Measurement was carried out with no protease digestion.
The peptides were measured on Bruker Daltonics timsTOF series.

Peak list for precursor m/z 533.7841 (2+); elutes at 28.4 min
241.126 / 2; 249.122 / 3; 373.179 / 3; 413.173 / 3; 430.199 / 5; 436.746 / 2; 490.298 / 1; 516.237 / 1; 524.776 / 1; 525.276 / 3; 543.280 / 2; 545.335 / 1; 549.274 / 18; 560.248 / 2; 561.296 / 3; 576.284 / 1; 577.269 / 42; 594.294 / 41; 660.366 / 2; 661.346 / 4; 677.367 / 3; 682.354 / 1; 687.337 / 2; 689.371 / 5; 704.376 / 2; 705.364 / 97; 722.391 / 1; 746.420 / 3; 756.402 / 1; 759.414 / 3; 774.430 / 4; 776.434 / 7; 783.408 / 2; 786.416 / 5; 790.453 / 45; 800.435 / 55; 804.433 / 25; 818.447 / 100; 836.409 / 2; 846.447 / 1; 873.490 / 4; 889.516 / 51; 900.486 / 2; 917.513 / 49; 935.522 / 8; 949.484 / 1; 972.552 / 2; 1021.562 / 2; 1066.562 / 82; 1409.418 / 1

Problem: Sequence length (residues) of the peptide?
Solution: The peptide is 9 residues long.

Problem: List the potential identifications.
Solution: {"TRDGFKLVM": "very high, 99%"}

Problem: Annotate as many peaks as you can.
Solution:
241.126,b2-NH3
249.122,y2
373.179,b3
413.173,b4-NH3
430.199,b4
490.298,y4
524.776,precursor-H2O++
525.276,precursor-NH3++
549.274,a5
560.248,b5-NH3
577.269,b5
677.367,y6-NH3
687.337,b6-H2O
705.364,b6
790.453,a7
800.435,b7-H2O
818.447,b7
889.516,a8
900.486,b8-NH3
917.513,b8
1066.562,precursor